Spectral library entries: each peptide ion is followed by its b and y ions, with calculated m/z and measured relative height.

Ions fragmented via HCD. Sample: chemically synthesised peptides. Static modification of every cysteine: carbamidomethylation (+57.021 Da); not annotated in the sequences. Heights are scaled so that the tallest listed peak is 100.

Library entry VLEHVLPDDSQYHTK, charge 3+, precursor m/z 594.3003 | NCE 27
147.113|8 y1
213.160|24 b2
248.160|27 y2
382.190|32 y6 2+
385.219|16 y3
439.704|22 y7 2+
479.261|43 b4
509.764|8 b9 2+
545.744|97 y9 2+
548.283|35 y4
553.280|8 b10 2+
578.330|65 b5
602.286|14 y10 2+
676.341|24 y5
691.414|100 b6
720.349|41 y12 2+
763.373|27 y6
767.370|11 b13 2+
784.871|27 y13 2+
817.894|5 b14 2+
841.413|5 y14 2+
878.400|19 y7
903.493|8 b8
993.427|16 y8
1018.520|19 b9
1090.480|54 y9
1203.564|8 y10

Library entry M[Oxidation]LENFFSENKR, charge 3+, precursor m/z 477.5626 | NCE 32
175.119|14 y1
209.132|5 y3 2+
261.127|7 b2
273.653|1 y4 2+
303.214|6 y2
317.169|17 y5 2+
390.169|5 b3
390.704|14 y6 2+
417.257|20 y3
464.238|11 y7 2+
504.212|7 b4
521.259|11 y8 2+
546.299|24 y4
585.781|14 y9 2+
633.331|100 y5
642.323|5 y10 2+
651.281|8 b5
780.400|30 y6
927.468|7 y7
1041.511|3 y8

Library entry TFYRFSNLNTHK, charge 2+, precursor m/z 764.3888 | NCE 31
147.113|21 y1
249.123|16 b2
284.172|65 y2
385.219|25 y3
412.187|4 b3
458.719|5 b7 2+
499.262|12 y4
515.261|5 b8 2+
568.288|12 b4
572.283|8 b9 2+
612.346|5 y5
622.807|21 b10 2+
640.331|6 y10 2+
691.336|36 b11 2+
713.865|5 y11 2+
715.356|6 b5
726.389|6 y6
802.388|8 b6
813.421|8 y7
916.431|20 b7
960.490|11 y8
1029.515|29 b8
1143.558|64 b9
1244.606|100 b10
1279.654|4 y10
1381.665|17 b11

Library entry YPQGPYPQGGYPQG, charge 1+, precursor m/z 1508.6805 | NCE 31
301.151|39 y3
389.182|18 b3
446.203|19 b4
464.214|16 y4
543.256|42 b5
706.315|43 y7
803.368|100 y8
931.431|47 b8
1045.474|42 b10
1063.484|21 y10
1120.506|24 y11
1208.537|77 b11
1345.617|24 y13

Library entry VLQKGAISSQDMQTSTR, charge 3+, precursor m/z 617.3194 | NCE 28
175.119|7 y1
213.160|29 b2
276.167|8 y2
296.656|5 y5 2+
341.218|15 b3
355.732|3 b7 2+
362.176|8 y6 2+
363.199|34 y3
399.248|7 b8 2+
419.690|1 y7 2+
442.764|5 b9 2+
464.246|87 y4
469.313|3 b4
483.719|8 y8 2+
506.793|3 b10 2+
527.235|4 y9 2+
564.306|29 b11 2+
570.751|3 y10 2+
592.305|92 y5
597.372|25 b6
627.293|1 y11 2+
629.827|6 b12 2+
693.856|1 b13 2+
710.456|52 b7
723.345|58 y6
744.380|2 b14 2+
755.370|6 y14 2+
797.488|20 b8
819.399|21 y15 2+
838.372|100 y7
875.941|10 y16 2+
884.520|11 b9
966.431|21 y8
1012.579|4 b10
1053.463|10 y9
1127.605|18 b11
1140.495|8 y10
1253.579|1 y11
1258.646|4 b12

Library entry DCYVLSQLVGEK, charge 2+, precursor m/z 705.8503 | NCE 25
147.113|7 y1
276.065|63 b2
276.155|3 y2
333.177|32 y3
432.245|13 y4
439.128|62 b3
538.197|40 b4
545.329|6 y5
568.322|2 y10 2+
648.337|2 y11 2+
651.281|10 b5
673.388|11 y6
738.313|2 b6
760.420|63 y7
873.504|100 y8
972.572|55 y9
979.455|7 b8
1078.524|5 b9
1135.636|42 y10

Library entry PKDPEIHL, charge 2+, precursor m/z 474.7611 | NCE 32
132.102|19 y1
226.155|44 b2
269.161|100 y2
341.182|49 b3
382.245|25 y3
409.214|21 b7 2+
426.235|15 y7 2+
511.287|6 y4
567.277|6 b5
608.340|86 y5
680.361|20 b6
723.367|35 y6
817.420|7 b7
851.462|27 y7

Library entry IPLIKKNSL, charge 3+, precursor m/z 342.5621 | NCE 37
132.102|23 y1
211.144|100 b2
219.134|20 y2
295.187|2 y5 2+
324.228|11 b3
333.177|9 y3
351.729|7 y6 2+
408.271|4 y7 2+
456.797|1 y8 2+
461.272|70 y4
589.367|65 y5
702.451|21 y6
815.535|5 y7

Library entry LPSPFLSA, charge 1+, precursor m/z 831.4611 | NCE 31
177.087|5 y2
211.144|22 b2
290.171|14 y3
298.176|24 b3
395.229|10 b4
437.239|4 y4
534.292|100 y5
542.297|72 b5
621.324|14 y6
655.381|34 b6
718.377|29 y7
742.413|10 b7

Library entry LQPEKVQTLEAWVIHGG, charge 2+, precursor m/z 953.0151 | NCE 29
242.150|27 b2
270.120|49 y3
383.204|16 y4
482.272|7 y5
695.409|10 b6
719.396|8 y13 2+
739.389|12 y7
823.467|7 b7
832.444|100 y15 2+
868.431|11 y8
886.988|8 b15 2+
896.473|6 y16 2+
1082.563|10 y10
1210.621|17 y11
1309.690|16 y12
1437.785|7 y13
1522.826|7 b13
1635.911|9 b14
1663.880|11 y15

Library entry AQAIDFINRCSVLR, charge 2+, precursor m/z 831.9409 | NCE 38
175.119|59 y1
200.103|77 b2
271.140|60 b3
288.203|6 y2
384.224|3 b4
387.271|3 y3
452.743|2 y7 2+
474.303|6 y4
499.251|4 b5
509.285|3 y8 2+
582.819|100 y9 2+
634.334|15 y5
640.332|6 y10 2+
646.320|4 b6
696.874|3 y11 2+
732.393|8 y12 2+
796.422|3 y13 2+
1029.548|3 b9
1164.631|1 y9
1276.610|2 b11
1279.658|1 y10
1375.679|14 b12
1463.779|1 y12
1488.763|5 b13